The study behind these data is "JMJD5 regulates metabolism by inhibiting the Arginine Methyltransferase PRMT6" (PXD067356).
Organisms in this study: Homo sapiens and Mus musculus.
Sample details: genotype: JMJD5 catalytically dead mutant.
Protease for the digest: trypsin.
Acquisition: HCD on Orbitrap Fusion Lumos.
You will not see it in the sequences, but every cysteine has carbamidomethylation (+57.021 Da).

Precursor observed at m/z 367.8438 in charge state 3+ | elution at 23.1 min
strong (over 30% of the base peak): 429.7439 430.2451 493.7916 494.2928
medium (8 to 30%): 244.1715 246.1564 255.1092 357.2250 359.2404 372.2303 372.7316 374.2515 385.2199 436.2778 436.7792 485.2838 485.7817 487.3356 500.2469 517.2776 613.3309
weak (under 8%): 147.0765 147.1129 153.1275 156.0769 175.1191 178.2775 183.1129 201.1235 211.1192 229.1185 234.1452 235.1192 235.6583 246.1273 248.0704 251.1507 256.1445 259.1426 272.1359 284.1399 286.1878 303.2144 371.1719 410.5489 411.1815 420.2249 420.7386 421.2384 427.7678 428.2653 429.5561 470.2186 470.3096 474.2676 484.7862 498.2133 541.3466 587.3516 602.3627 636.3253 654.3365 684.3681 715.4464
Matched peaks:
a2: 147.0765
y1: 147.1129
y2: 234.1452
y4++: 259.1426
y3: 420.2249
y4-NH3: 500.2469
y4: 517.2776
y5-H2O: 636.3253
y5: 654.3365
What it could be: {"SSCLHPWSK": "high"}
PTMs: only the fixed ones
Calculated monoisotopic mass: 1100.5073 Da
Error: +2.0 ppm
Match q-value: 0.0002
Looks chimeric with: LDRLDLARK (3+), giving b2 229.1185, y2 303.2144, y3 374.2515, b3 385.2199, y4 487.3356, y5 602.3627, b5 613.3309, y6 715.4464